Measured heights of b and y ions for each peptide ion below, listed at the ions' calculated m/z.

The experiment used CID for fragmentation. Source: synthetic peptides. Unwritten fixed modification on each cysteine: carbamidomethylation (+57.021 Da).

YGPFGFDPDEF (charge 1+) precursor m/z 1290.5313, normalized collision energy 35
| 465.213 | 300 | [b4]
| 507.209 | 1000 | [y4]
| 522.235 | 400 | [b5]
| 622.235 | 1300 | [y5]
| 669.303 | 2700 | [b6]
| 769.304 | 300 | [y6]
| 784.330 | 9999 | [b7]
| 826.325 | 600 | [y7]
| 973.394 | 800 | [y8]
| 996.410 | 3701 | [b9]
| 1070.447 | 8700 | [y9]
| 1125.452 | 7499 | [b10]
| 1127.468 | 900 | [y10]

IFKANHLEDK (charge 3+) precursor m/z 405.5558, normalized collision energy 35
| 147.113 | 200 | [y1]
| 261.160 | 600 | [b2]
| 262.140 | 700 | [y2]
| 321.166 | 100 | [y5^2]
| 391.182 | 200 | [y3]
| 460.292 | 600 | [b4]
| 477.754 | 7597 | [y8^2]
| 504.266 | 400 | [y4]
| 534.777 | 700 | [b9^2]
| 551.288 | 9999 | [y9^2]
| 641.325 | 200 | [y5]

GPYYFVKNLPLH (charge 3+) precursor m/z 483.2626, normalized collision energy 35
| 155.081 | 666 | [b2]
| 156.077 | 1067 | [y1]
| 183.610 | 133 | [y3^2]
| 269.161 | 267 | [y2]
| 318.145 | 666 | [b3]
| 361.221 | 1067 | [y6^2]
| 366.214 | 2932 | [y3]
| 410.756 | 1067 | [y7^2]
| 428.224 | 133 | [b7^2]
| 541.787 | 533 | [b9^2]
| 565.821 | 3867 | [y9^2]
| 590.313 | 400 | [b10^2]
| 593.341 | 2267 | [y5]
| 628.277 | 267 | [b5]
| 646.856 | 533 | [b11^2]
| 647.353 | 9999 | [y10^2]
| 695.880 | 400 | [y11^2]
| 721.436 | 533 | [y6]
| 727.345 | 1200 | [b6]
| 820.504 | 267 | [y7]
| 855.440 | 267 | [b7]

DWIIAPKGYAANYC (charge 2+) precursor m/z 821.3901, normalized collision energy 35
| 302.114 | 2700 | [b2]
| 342.112 | 2300 | [y2]
| 415.198 | 3798 | [b3]
| 441.248 | 300 | [b8^2]
| 456.155 | 1300 | [y3]
| 522.779 | 200 | [b9^2]
| 527.192 | 900 | [y4]
| 528.282 | 2600 | [b4]
| 598.229 | 800 | [y5]
| 599.319 | 4299 | [b5]
| 614.295 | 300 | [y11^2]
| 650.838 | 1000 | [b12^2]
| 670.837 | 900 | [y12^2]
| 696.372 | 200 | [b6]
| 732.370 | 6498 | [b13^2]
| 761.292 | 400 | [y6]
| 763.877 | 200 | [y13^2]
| 881.488 | 1100 | [b8]
| 946.409 | 200 | [y8]
| 1043.462 | 9999 | [y9]
| 1044.551 | 5600 | [b9]
| 1114.499 | 7402 | [y10]
| 1115.588 | 4899 | [b10]
| 1186.625 | 2600 | [b11]
| 1227.583 | 2700 | [y11]
| 1300.668 | 3300 | [b12]
| 1340.667 | 300 | [y12]
| 1463.732 | 2300 | [b13]

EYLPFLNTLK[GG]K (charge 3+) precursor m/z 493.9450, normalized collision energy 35
| 359.216 | 300 | [y5^2]
| 389.251 | 400 | [y2]
| 415.758 | 300 | [y6^2]
| 537.819 | 9999 | [y8^2]
| 594.361 | 400 | [y9^2]
| 717.425 | 100 | [y5]

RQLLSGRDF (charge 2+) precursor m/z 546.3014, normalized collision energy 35
| 166.086 | 300 | [y1]
| 256.171 | 100 | [b4^2]
| 281.113 | 300 | [y2]
| 285.167 | 300 | [b2]
| 398.251 | 600 | [b3]
| 406.248 | 3100 | [b7^2]
| 463.762 | 9999 | [b8^2]
| 468.251 | 400 | [y8^2]
| 494.236 | 600 | [y4]
| 511.335 | 1700 | [b4]
| 581.268 | 600 | [y5]
| 598.367 | 700 | [b5]
| 655.389 | 600 | [b6]
| 694.352 | 500 | [y6]
| 807.436 | 700 | [y7]
| 926.517 | 300 | [b8]
| 935.495 | 1600 | [y8]

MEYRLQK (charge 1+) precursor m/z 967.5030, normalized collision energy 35
| 275.171 | 100 | [y2]
| 388.255 | 100 | [y3]
| 580.255 | 1300 | [b4]
| 693.339 | 800 | [b5]
| 707.420 | 9999 | [y5]
| 821.397 | 1200 | [b6]

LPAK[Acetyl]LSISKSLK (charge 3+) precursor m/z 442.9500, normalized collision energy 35
| 211.144 | 200 | [b2]
| 282.181 | 200 | [b3]
| 347.229 | 100 | [y3]
| 381.740 | 100 | [y7^2]
| 452.287 | 200 | [b4]
| 523.334 | 300 | [y9^2]
| 558.853 | 2700 | [y10^2]
| 562.356 | 600 | [y5]
| 565.371 | 100 | [b5]
| 607.379 | 9999 | [y11^2]
| 652.403 | 300 | [b6]
| 675.440 | 100 | [y6]
| 762.472 | 100 | [y7]
| 875.556 | 100 | [y8]

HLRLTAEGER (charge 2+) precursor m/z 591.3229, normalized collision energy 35
| 175.119 | 2199 | [y1]
| 251.150 | 2099 | [b2]
| 304.162 | 200 | [y2]
| 311.195 | 300 | [b5^2]
| 331.659 | 200 | [y6^2]
| 346.714 | 300 | [b6^2]
| 361.183 | 8300 | [y3]
| 388.201 | 100 | [y7^2]
| 407.251 | 1200 | [b3]
| 411.235 | 500 | [b7^2]
| 439.746 | 600 | [b8^2]
| 466.251 | 2099 | [y8^2]
| 490.226 | 1400 | [y4]
| 504.267 | 2300 | [b9^2]
| 520.335 | 900 | [b4]
| 522.793 | 2800 | [y9^2]
| 561.263 | 5898 | [y5]
| 621.383 | 1000 | [b5]
| 662.310 | 1700 | [y6]
| 692.420 | 1400 | [b6]
| 775.394 | 5297 | [y7]
| 821.463 | 9999 | [b7]
| 878.484 | 1100 | [b8]
| 931.496 | 200 | [y8]
| 1007.527 | 8798 | [b9]
| 1044.580 | 100 | [y9]

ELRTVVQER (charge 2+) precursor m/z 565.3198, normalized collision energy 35
| 175.119 | 800 | [y1]
| 243.134 | 100 | [b2]
| 304.162 | 300 | [y2]
| 349.713 | 100 | [b6^2]
| 399.235 | 400 | [b3]
| 413.743 | 100 | [b7^2]
| 432.220 | 600 | [y3]
| 444.257 | 500 | [y7^2]
| 478.264 | 400 | [b8^2]
| 500.799 | 9999 | [y8^2]
| 531.289 | 1300 | [y4]
| 599.351 | 300 | [b5]
| 630.357 | 700 | [y5]
| 698.420 | 600 | [b6]
| 731.405 | 1300 | [y6]
| 826.478 | 700 | [b7]
| 955.521 | 1400 | [b8]
| 1000.590 | 200 | [y8]